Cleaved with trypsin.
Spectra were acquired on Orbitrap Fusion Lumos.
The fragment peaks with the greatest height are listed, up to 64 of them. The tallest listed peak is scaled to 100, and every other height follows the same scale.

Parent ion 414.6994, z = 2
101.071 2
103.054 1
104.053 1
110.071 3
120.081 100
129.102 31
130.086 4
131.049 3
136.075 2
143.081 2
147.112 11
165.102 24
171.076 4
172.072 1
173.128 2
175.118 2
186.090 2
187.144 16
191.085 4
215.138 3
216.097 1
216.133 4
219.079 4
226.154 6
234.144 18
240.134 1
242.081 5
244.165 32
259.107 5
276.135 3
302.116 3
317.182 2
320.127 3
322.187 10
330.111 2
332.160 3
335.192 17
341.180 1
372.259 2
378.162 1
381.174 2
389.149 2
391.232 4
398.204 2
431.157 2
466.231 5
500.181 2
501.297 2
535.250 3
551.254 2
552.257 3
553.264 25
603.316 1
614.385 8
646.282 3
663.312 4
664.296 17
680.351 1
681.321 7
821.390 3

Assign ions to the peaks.
147.11 y(1) +K; 234.14 y(2) +S; 335.19 y(3) +T; 466.23 y(4) +M; 553.26 y(5) +S; 681.32 y(6) +Q; 276.14 b(2) +FQ; 129.10 y(1)-18; 130.09 y(1)-17; 216.13 y(2)-18; 317.18 y(3)-18; 535.25 y(5)-18; 663.31 y(6)-18; 664.30 y(6)-17; 332.16 y(6)-18^2; 259.11 b(2)-17; 191.09 int(SM-28); 216.10 int(QS); 219.08 int(SM); 302.12 int(SMT-18); 320.13 int(SMT); 101.07 immonium Q; 104.05 immonium M; 120.08 immonium F

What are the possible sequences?
FQSMTSK (near certain)

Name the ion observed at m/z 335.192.
Identity of m/z 335.192: y(3) - the last 3 residues (TSK), charge 1+.